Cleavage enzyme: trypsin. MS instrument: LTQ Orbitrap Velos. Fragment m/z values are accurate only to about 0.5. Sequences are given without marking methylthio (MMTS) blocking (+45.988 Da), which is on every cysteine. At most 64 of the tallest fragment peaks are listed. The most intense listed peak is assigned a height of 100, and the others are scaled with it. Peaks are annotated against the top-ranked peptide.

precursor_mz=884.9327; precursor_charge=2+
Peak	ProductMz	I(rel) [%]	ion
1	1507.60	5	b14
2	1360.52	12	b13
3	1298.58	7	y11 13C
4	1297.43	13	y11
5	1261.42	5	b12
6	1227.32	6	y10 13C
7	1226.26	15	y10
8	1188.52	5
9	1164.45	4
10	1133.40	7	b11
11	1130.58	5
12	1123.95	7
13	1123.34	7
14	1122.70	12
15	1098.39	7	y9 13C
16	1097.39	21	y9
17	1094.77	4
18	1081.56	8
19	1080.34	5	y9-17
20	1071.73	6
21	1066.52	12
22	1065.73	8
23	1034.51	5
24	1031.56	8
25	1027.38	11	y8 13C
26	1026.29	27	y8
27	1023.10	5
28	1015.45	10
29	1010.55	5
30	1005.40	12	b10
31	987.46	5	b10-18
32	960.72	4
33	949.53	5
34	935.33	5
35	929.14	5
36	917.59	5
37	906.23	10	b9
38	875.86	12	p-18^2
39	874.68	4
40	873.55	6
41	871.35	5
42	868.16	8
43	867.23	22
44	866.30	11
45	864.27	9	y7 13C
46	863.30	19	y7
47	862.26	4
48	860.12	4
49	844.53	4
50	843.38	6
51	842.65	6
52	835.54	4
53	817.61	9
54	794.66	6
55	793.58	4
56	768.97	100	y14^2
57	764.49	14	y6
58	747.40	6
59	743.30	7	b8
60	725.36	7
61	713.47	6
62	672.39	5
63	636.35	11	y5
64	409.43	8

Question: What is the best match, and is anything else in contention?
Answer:
* MTPAAAEAYVQQVFDK, probability 0.99

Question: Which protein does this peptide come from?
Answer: Cytosol aminopeptidase domain-containing protein (BEMITA_LOCUS14348, A0A9P0FB38), residues 207 to 222 (other genes whose proteins hold it: 1).

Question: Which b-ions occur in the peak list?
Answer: b8, b9, b10, b11, b12, b13 and b14.

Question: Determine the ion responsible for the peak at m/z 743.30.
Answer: The ion at m/z 743.30 is b8, corresponding to the first 8 residues (MTPAAAEA), charge 1+.